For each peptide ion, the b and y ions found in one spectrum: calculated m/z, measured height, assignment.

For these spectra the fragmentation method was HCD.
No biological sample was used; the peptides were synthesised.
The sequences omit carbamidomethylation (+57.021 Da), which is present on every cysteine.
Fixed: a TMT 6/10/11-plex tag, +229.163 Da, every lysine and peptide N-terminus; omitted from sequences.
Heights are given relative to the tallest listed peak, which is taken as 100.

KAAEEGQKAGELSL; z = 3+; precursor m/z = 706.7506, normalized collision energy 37
132.102 → 25 y1; 219.134 → 80 y2
294.218 → 30 b1^2+; 329.736 → 40 b2^2+
332.218 → 10 y3; 365.255 → 45 b3^2+
429.776 → 100 b4^2+; 494.297 → 85 b5^2+
522.808 → 35 b6^2+; 586.837 → 45 b7^2+
587.428 → 15 b1; 658.465 → 15 b2
729.502 → 10 b3; 765.466 → 45 b8^2+
800.985 → 25 b9^2+; 829.496 → 35 b10^2+
894.017 → 95 b11^2+; 946.577 → 25 y7
950.559 → 10 b12^2+; 987.588 → 20 b5
1044.609 → 10 b6; 1131.657 → 20 y9
1172.668 → 20 b7; 1260.700 → 10 y10

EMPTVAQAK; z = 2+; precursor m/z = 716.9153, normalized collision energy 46
359.213 → 100 b1; 376.276 → 20 y1
447.313 → 16 y2; 490.253 → 31 b2
575.371 → 8 y3; 587.306 → 7 b3
646.409 → 13 y4; 688.354 → 16 b4
745.477 → 3 y5; 787.422 → 7 b5
846.525 → 1 y6; 858.459 → 4 b6
943.577 → 3 y7; 986.518 → 1 b7

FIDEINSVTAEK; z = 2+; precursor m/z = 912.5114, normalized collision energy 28
376.276 → 57 y1; 377.239 → 46 b1
490.323 → 36 b2; 505.318 → 27 y2
576.355 → 23 y3; 605.350 → 100 b3
677.403 → 46 y4; 734.392 → 37 b4
776.472 → 13 y5; 847.476 → 34 b5
863.504 → 22 y6; 961.519 → 15 b6
977.547 → 33 y7; 1048.551 → 10 b7
1090.631 → 15 y8; 1147.620 → 15 b8
1219.673 → 44 y9; 1248.667 → 7 b9
1334.700 → 15 y10; 1447.784 → 11 y11
1448.747 → 14 b11

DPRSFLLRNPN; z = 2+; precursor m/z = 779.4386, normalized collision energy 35
230.114 → 6 y2; 345.197 → 12 b1
598.351 → 2 b3; 607.344 → 100 y10^2+
664.885 → 1 b9^2+; 713.412 → 1 b10^2+
873.494 → 1 y7; 960.526 → 3 y8
1213.680 → 1 y10

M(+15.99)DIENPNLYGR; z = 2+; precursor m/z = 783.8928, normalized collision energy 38
175.119 → 64 y1; 232.140 → 23 y2
395.204 → 26 y3; 492.233 → 21 b2
508.288 → 19 y4; 605.317 → 21 b3
622.331 → 9 y5; 719.383 → 61 y6
734.359 → 24 b4; 833.426 → 74 y7
848.402 → 41 b5; 962.469 → 35 y8
1059.498 → 11 b7; 1075.553 → 100 y9
1190.580 → 65 y10

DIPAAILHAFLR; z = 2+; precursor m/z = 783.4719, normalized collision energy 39
175.119 → 35 y1; 288.203 → 5 y2
345.197 → 100 b1; 435.271 → 6 y3
458.281 → 36 b2; 506.309 → 5 y4
530.821 → 9 b8^2+; 555.334 → 4 b3
566.340 → 15 b9^2+; 626.371 → 7 b4
639.874 → 7 b10^2+; 643.367 → 8 y5
697.408 → 17 b5; 756.452 → 5 y6
810.492 → 18 b6; 923.576 → 23 b7
940.573 → 4 y8; 1011.610 → 4 y9
1108.663 → 62 y10; 1221.747 → 20 y11
1278.741 → 3 b10

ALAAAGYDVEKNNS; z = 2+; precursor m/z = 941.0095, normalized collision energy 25
301.207 → 63 b1; 414.291 → 84 b2
485.328 → 100 b3; 556.366 → 96 b4
627.403 → 98 b5; 684.424 → 22 b6
691.394 → 50 y4; 774.445 → 41 b11^2+
820.436 → 29 y5; 831.467 → 47 b12^2+
847.488 → 25 b7; 888.488 → 50 b13^2+
919.505 → 75 y6; 962.514 → 67 b8
1034.532 → 24 y7; 1061.583 → 12 b9
1190.625 → 14 b10; 1197.595 → 13 y8
1254.616 → 37 y9; 1325.653 → 24 y10
1396.691 → 10 y11; 1467.728 → 7 y12

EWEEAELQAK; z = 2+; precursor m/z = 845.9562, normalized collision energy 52
359.213 → 100 b1; 376.276 → 12 y1
447.313 → 7 y2; 545.292 → 26 b2
575.371 → 2 y3; 674.335 → 33 b3
803.377 → 26 b4; 874.414 → 6 b5
1003.457 → 2 b6